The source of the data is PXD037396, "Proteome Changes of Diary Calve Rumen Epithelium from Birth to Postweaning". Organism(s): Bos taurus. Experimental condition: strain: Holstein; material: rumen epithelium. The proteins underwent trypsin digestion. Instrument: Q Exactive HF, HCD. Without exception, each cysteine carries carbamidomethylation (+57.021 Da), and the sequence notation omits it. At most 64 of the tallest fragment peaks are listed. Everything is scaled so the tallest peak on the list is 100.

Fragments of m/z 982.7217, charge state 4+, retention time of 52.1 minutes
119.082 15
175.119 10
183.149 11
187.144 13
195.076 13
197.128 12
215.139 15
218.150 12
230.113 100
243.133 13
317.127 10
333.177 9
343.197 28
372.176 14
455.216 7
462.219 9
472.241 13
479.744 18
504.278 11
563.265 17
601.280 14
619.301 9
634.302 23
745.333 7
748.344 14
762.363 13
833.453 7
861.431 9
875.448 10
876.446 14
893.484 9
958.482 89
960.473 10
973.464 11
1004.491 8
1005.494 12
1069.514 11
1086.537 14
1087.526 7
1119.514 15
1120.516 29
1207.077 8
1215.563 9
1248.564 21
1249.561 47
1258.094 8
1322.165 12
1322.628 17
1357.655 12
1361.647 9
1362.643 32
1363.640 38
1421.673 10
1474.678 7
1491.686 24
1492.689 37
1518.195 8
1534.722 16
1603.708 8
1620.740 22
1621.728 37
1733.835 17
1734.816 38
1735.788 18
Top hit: LTASQALAHPFFEPFRDPEEETEAQQPLEDSLER
P(correct): 90%
Molecular formula: C173H259N45O60
Calculated monoisotopic mass: 3926.8599 Da
Intensity explained: 29%
Bond coverage: 11 of 33
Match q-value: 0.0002
Precursor neutral mass: 3926.858 Da
Peaks accounted for: 175.119 -> y1, 504.278 -> y4, 619.301 -> y5, 748.344 -> y6, 861.431 -> y7, 958.482 -> y8, 479.744 -> y8++, 1086.537 -> y9, 1258.094 -> y21++, 1518.195 -> y25++, 215.139 -> b2, 893.484 -> b9, 1207.077 -> b21++, 1421.673 -> b25++, 1069.514 -> y9-NH3, 1249.561 -> y21-NH3++, 197.128 -> b2-H2O, 876.446 -> b9-NH3, 187.144 -> a2, 455.216 -> int. PLED
Likely also present: TQLEELEDELQATEDAK (2+), giving 218.150 -> y2, 230.113 -> b2, 333.177 -> y3, 343.197 -> b3, 462.219 -> y4, 472.241 -> b4, 563.265 -> y5, 601.280 -> b5, 634.302 -> y6, 762.363 -> y7, 875.448 -> y8, 1004.491 -> y9, 1119.514 -> y10, 1248.564 -> y11, 1361.647 -> y12